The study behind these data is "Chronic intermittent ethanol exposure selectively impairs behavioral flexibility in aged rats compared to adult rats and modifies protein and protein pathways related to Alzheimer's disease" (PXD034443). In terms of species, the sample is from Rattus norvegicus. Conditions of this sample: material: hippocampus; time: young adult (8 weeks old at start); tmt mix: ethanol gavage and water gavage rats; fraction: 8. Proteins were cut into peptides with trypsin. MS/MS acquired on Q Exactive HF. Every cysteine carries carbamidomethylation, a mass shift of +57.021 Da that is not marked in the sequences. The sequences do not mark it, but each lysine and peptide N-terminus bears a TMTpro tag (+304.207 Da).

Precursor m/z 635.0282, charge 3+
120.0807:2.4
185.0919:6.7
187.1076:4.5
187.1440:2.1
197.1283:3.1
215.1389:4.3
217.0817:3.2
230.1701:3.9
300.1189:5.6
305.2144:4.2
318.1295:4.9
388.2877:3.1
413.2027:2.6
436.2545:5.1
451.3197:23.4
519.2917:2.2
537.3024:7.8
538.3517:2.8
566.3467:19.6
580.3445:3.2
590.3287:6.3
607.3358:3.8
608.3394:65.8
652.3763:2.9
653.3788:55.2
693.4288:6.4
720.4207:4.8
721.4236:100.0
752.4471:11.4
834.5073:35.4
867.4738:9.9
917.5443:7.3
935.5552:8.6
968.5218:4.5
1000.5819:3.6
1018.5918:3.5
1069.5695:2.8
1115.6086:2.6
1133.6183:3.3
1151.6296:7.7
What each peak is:
187.1076: internal VS
187.1440: internal LT-CO
197.1283: internal LT-H2O
215.1389: internal LT
217.0817: internal TD
300.1189: internal TTD-H2O
305.2144: intact tag
318.1295: internal TTD
436.2545: b1
451.3197: y1
519.2917: b2-H2O
537.3024: b2
566.3467: y2
580.3445: a3
590.3287: b3-H2O
608.3394: b3
653.3788: y3
693.4288: a4
721.4236: b4
752.4471: y4
834.5073: b5
867.4738: y5
917.5443: b6-H2O
935.5552: b6
968.5218: y6
1018.5918: b7-H2O
1069.5695: y7
1133.6183: b8-H2O
1151.6296: b8
Sequences that fit: {"MTAILTTDVSDK": "99%"}
PTMs: only the fixed ones; Calculated monoisotopic mass: 1902.0629 Da; Mass error: -0.1 ppm; Backbone bonds with an ion: 11 of 11; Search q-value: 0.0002; Neutral mass: 1902.063 Da; Order not shown by the fragments: none